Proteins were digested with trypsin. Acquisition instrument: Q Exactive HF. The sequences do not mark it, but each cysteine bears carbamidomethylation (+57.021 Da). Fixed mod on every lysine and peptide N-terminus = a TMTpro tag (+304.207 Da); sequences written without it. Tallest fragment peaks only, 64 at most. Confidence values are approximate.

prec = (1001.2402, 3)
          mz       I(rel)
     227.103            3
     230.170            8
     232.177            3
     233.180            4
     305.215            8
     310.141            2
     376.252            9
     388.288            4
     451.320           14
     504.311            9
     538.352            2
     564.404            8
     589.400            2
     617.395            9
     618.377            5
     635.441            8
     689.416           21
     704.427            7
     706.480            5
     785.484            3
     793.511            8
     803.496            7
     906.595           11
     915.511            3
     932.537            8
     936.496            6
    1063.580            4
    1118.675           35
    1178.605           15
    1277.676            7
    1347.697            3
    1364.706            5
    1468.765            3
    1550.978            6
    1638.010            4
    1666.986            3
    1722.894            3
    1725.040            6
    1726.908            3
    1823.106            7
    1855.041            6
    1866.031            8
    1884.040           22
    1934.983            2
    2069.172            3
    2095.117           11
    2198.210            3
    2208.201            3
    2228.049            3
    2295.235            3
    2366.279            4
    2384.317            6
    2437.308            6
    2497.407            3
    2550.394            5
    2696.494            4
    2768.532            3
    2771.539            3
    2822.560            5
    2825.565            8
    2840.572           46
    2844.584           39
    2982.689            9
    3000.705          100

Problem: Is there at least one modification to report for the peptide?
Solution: No, none.

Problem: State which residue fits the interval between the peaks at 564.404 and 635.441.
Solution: The residue matching the gap of 71.037 is alanine (A), residue mass 71.037.

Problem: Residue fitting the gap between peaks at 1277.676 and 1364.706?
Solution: The residue matching the gap of 87.030 is serine (S), residue mass 87.032.

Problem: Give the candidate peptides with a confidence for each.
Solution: AQISVEMDVSSKPDLSAALK
ID confidence: 0.99
Not ruled out: none

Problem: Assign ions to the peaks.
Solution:
tag ion	305.22
b_1	376.25
y_1	451.32
b_2	504.31
y_2	564.40
a_3	589.40
b_3	617.40
y_3	635.44
b_4	704.43
y_4	706.48
b_5-H2O	785.48
y_5	793.51
b_5	803.50
y_6	906.60
b_6-NH3	915.51
b_6	932.54
b_7	1063.58
y_8	1118.68
b_8	1178.61
b_9	1277.68
b_10	1364.71
y_9	1550.98
y_10	1638.01
y_11	1725.04
b_12-H2O	1866.03
b_12	1884.04

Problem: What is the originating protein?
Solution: Neurofilament light polypeptide (Nefl, P19527), residues 241 to 260.

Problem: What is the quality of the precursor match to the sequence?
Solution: From the calculated m/z, 1001.2402, an error of 0.0 ppm follows.

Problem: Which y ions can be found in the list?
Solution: y1, y2, y3, y4, y5, y6, y8, y9, y10 and y11.

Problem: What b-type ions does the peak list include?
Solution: b1, b2, b3, b4, b5, b6, b7, b8, b9, b10 and b12.